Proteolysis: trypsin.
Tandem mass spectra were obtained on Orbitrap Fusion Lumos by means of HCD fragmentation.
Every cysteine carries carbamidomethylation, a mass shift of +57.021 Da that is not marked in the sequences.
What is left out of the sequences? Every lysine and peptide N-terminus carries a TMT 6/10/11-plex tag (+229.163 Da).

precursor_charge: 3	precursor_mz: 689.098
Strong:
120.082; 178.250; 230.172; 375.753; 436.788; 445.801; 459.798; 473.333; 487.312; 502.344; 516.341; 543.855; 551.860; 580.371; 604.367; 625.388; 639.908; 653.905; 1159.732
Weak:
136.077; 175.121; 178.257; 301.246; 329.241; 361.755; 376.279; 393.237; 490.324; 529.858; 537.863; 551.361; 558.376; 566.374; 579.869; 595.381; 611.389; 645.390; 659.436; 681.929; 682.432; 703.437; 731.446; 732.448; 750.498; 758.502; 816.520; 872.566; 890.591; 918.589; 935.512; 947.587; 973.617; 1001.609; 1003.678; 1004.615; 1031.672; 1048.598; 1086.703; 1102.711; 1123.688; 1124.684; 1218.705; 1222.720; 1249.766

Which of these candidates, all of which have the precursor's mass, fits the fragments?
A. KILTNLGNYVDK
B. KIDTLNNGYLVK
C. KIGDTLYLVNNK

The answer is C.

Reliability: secure
Interpreted peaks:
376.279,y1+
490.324,y2+
604.367,y3+
703.437,y4+
816.520,y5+
872.566,b4+
436.788,b4++
973.617,b5+
487.312,b5++
1086.703,b6+
543.855,b6++
1249.766,b7+
625.388,b7++
681.929,b8++
136.077,immonium Y
230.172,intact tag
682.432,b8++ iso1